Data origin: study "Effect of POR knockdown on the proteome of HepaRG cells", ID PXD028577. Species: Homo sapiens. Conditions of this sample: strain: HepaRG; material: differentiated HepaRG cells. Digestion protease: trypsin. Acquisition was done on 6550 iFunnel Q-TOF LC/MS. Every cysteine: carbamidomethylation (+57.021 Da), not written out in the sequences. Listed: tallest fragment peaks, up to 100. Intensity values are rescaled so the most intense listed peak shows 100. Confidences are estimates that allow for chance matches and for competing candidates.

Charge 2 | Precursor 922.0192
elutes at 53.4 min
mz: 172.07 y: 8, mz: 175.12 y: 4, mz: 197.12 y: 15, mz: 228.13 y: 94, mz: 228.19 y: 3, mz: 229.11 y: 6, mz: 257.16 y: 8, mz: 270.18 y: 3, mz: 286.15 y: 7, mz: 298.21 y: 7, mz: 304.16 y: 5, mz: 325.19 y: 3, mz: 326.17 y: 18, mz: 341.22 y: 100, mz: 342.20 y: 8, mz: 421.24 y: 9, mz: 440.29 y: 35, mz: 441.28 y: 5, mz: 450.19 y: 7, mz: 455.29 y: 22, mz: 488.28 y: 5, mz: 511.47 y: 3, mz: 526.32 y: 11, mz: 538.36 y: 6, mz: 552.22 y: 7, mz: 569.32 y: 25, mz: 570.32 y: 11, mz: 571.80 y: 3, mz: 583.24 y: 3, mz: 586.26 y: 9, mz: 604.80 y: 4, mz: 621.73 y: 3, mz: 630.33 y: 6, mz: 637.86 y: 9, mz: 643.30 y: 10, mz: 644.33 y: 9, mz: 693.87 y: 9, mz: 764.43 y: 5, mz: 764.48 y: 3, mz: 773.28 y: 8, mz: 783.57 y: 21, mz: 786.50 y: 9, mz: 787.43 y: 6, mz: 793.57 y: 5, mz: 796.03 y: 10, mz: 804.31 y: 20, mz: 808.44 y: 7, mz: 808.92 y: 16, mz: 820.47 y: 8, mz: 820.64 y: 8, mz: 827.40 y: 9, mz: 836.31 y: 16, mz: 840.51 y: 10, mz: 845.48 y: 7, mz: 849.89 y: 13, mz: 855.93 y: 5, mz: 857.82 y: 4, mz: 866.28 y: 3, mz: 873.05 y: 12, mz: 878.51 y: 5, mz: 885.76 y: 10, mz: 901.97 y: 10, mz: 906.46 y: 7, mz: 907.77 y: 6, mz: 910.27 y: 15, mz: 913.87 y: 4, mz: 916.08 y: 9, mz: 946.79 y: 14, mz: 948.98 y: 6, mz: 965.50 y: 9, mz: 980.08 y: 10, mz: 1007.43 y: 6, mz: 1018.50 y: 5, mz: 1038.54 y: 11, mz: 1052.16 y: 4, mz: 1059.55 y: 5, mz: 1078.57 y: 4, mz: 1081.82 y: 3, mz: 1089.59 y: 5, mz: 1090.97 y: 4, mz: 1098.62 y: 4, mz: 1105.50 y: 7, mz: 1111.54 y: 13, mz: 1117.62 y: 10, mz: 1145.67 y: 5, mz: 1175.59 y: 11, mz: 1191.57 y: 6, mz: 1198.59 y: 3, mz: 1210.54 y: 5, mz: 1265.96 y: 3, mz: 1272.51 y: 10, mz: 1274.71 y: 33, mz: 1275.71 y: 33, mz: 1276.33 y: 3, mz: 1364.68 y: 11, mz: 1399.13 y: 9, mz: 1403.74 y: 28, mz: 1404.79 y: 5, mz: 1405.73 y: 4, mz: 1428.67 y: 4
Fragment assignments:
y1 175.12
b2 228.13
y2-18 286.15
internal LLA 298.21
y2 304.16
b3 341.22
internal LVE 342.20
b4 440.29
internal LLVE 455.29
y4 488.28
b5 569.32
y11^2 637.86
y12-17^2 693.87
y6 764.43
y14^2 808.44
b8 878.51
y8 965.50
y9 1078.57
y11 1274.71
y11 13C 1275.71
y12 1403.74
Proposed peptide: (+43.01)-ALLVEPVINSYLLAER
Confidence in the match: 0.90
Alternative assignments: nothing close
Theoretical neutral mass: 1842.0251 Da
Precursor error: -0.7 ppm
From protein: Protein-glutamine gamma-glutamyltransferase 2 (TGM2, P21980)
Taxon: Homo sapiens
Measured neutral mass: 1842.024 Da
Order taken from the database: A1-L2, P6-V7, N9-S10, Y11-L12, L13-A14